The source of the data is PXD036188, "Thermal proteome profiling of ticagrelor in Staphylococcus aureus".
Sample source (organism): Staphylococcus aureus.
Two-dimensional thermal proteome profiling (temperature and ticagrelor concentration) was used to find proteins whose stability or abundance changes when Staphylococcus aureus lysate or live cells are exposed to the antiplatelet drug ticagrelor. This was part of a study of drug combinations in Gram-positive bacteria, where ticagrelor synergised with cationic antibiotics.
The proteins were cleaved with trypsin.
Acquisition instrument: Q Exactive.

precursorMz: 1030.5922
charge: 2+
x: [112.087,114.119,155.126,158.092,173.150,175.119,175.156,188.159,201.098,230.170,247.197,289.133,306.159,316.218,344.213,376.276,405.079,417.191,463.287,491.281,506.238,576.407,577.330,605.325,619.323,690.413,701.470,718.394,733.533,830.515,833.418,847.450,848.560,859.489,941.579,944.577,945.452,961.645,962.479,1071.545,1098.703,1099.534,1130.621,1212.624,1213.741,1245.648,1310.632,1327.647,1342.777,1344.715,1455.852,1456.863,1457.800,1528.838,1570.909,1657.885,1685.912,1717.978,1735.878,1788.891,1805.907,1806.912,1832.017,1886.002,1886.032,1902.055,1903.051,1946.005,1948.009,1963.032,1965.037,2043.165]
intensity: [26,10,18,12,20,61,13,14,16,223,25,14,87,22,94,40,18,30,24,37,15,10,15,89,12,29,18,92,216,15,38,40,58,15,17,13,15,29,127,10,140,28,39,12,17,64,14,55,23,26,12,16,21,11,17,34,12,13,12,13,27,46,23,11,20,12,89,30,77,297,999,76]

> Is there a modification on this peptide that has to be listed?
Yes. Mods: a TMT 6/10/11-plex tag on the N-terminus, a TMT 6/10/11-plex tag on K10 and a TMT 6/10/11-plex tag on K11.

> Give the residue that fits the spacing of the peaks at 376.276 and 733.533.
The gap is 357.257, which matches lysine (K) with a TMT 6/10/11-plex tag, residue mass 357.258.

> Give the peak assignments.
230.17	intact tag
316.22	a1
344.21	b1
376.28	y1
463.29	a2
491.28	b2
577.33	a3
605.33	b3
733.53	y2
847.45	b5
848.56	y3
945.45	b6-NH3
961.65	y4
962.48	b6
1071.55	a7
1098.70	y5
1099.53	b7
1212.62	b8
1310.63	b9-NH3
1327.65	b9
1342.78	y7
1455.85	y8
1456.86	y8 isotope

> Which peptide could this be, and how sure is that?
1. (+229.16)-NFNIEDHIDK(+229.16)K(+229.16) | 99%

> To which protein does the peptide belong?
3-oxoacyl-[acyl-carrier-protein] synthase 2 (fabF, Q5TKS0), residues 50 to 60 (shared; other genes: 3).

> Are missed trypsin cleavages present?
The count is 1, after K10.

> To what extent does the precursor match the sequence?
The m/z calculates to 1030.5908, so the error is +1.3 ppm.

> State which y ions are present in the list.
y1, y2, y3, y4, y5, y7 and y8.